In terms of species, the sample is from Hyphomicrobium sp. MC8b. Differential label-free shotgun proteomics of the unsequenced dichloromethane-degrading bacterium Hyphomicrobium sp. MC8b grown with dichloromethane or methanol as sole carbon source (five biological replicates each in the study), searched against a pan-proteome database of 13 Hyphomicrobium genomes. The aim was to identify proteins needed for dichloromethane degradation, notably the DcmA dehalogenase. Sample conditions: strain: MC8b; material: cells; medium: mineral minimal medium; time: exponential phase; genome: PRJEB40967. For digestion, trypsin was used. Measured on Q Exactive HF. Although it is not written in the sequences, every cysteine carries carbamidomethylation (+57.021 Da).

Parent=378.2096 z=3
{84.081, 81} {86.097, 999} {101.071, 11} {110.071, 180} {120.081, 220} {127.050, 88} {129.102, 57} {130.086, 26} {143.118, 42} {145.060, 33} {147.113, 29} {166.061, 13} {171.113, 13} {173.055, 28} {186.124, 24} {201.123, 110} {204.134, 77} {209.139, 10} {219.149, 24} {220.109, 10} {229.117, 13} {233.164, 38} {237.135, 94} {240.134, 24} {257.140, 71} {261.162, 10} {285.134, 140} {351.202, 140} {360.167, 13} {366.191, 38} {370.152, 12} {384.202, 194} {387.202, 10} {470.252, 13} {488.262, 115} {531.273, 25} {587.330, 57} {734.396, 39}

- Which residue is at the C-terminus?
  Lysine, K.

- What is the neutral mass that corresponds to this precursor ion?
  The neutral mass is 1131.607 Da, from (m/z − 1.00728) × 3.

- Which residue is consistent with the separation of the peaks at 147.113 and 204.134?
  The difference is 57.021, which corresponds to glycine (G), residue mass 57.021.

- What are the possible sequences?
  LGDLFVHFGK 99%

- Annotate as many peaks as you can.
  [(84.081, "Imm-K-NH3"), (86.097, "Imm-L/I"), (110.071, "Imm-H"), (120.081, "Imm-F"), (129.102, "y1-H2O"), (130.086, "y1-NH3"), (143.118, "a2"), (145.060, "internal GD-CO"), (147.113, "y1"), (171.113, "b2"), (173.055, "internal GD"), (186.124, "y2-H2O"), (201.123, "internal DL-CO"), (204.134, "y2"), (209.139, "internal VH-CO"), (229.117, "internal DL"), (233.164, "internal LF-CO"), (237.135, "internal VH"), (257.140, "internal HF-CO"), (261.162, "internal LF"), (285.134, "internal HF"), (351.202, "y3"), (384.202, "internal FVH"), (470.252, "y4-H2O"), (488.262, "y4"), (531.273, "internal FVHF"), (587.330, "y5"), (734.396, "y6")]

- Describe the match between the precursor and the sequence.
  The theoretical m/z is 378.2098, which gives an error of -0.6 ppm.

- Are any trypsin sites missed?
  Missed sites: 0.